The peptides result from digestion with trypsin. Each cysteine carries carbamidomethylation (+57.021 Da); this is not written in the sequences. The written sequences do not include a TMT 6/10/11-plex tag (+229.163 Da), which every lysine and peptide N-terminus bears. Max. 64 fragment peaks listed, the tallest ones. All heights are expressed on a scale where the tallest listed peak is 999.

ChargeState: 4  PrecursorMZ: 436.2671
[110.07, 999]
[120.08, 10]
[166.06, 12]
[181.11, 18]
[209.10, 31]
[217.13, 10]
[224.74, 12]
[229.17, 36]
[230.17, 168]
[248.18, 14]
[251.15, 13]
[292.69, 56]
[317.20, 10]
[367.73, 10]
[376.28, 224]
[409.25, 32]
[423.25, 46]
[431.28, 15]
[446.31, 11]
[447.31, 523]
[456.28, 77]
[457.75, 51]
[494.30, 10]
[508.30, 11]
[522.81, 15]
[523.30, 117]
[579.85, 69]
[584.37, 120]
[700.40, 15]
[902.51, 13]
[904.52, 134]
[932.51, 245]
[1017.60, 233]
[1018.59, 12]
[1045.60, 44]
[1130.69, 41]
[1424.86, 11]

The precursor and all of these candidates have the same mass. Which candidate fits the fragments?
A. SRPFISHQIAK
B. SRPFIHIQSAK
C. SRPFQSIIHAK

C fits best. Compare the matched b and y ions: 3 for A, 3 for B and 10 for C.

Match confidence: 99%
Peak assignments:
376.28 → y1
447.31 → y2
584.37 → y3
292.69 → y3^2
317.20 → b1
423.25 → b5^2
932.51 → b6
1045.60 → b7
523.30 → b7^2
579.85 → b8^2
456.28 → b2-NH3
700.40 → b4-NH3
457.75 → b6-H2O^2
904.52 → a6
1017.60 → a7
181.11 → int(HA-CO)
209.10 → int(HA)
251.15 → int(IH)
110.07 → imm. H
120.08 → imm. F
230.17 → tag ion